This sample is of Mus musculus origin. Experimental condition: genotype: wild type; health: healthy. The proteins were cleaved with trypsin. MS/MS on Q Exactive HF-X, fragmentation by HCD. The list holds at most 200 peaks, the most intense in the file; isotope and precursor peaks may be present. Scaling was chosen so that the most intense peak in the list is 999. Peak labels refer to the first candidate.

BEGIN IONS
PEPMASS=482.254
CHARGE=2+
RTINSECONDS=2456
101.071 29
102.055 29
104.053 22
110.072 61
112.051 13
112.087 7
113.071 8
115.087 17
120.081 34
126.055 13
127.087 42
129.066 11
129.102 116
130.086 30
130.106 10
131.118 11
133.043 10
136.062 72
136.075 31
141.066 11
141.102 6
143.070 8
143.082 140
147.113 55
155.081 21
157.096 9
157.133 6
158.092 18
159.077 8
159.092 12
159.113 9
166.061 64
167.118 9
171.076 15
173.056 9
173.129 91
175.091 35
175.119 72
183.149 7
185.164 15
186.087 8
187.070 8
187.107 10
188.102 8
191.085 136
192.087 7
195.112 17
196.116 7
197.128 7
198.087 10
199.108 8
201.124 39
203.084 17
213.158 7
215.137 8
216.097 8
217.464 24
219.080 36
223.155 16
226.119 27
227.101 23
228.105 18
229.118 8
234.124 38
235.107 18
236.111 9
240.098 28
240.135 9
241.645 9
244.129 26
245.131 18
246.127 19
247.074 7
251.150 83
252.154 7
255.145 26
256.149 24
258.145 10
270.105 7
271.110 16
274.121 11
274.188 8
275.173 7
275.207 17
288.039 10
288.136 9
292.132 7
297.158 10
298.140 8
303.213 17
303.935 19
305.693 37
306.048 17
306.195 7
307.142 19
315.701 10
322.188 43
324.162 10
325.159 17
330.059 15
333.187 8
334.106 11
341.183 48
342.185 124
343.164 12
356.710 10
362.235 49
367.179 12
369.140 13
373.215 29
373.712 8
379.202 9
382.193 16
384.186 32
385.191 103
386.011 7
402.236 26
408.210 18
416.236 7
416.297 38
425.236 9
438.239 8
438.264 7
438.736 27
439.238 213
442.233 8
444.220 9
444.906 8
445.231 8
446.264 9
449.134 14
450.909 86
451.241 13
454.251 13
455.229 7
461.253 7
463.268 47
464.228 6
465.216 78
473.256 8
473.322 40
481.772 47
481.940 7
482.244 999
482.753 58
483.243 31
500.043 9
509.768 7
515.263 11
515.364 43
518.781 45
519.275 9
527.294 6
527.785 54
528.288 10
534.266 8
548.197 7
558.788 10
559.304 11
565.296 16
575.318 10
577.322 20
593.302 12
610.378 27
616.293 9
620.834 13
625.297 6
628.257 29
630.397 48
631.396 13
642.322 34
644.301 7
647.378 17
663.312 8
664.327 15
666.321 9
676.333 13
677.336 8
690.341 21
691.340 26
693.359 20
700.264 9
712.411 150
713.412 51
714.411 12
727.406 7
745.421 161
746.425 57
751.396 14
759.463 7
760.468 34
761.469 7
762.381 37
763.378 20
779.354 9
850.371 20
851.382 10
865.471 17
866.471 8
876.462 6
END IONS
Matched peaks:
745.421,y6
191.085,a2
175.119,y1
746.425,y6 M+1
630.397,y5
515.364,y4
416.297,y3
219.080,b2
373.215,y6 2+
438.736,y7 2+
104.053,imm. M
158.092,y1-NH3
303.213,y2
449.134,b4
631.396,y5 M+1
334.106,b3
315.701,y5 2+
548.197,b5
727.406,y6-H2O
112.087,imm. R-NH3
192.087,a2 M+1
876.462,y7
Leading candidate: SMDDVIKR
Match confidence: fairly high, 90%
Calculated monoisotopic mass: 962.4855 Da
Matched intensity: 13%
Bonds covered: 7 of 7
From protein: Aldehyde dehydrogenase, cytosolic 1 (Aldh1a7, O35945)
Protein positions: 413-420
Protein's organism: Mus musculus
Order not fixed by the main ion series: none
Apparently also in the isolation window: IC(cam)DEITGR, charge 2, m/z 482.23; its peaks: b2 274.121, y3 333.187, y5 575.318, y6 690.341, y7 850.371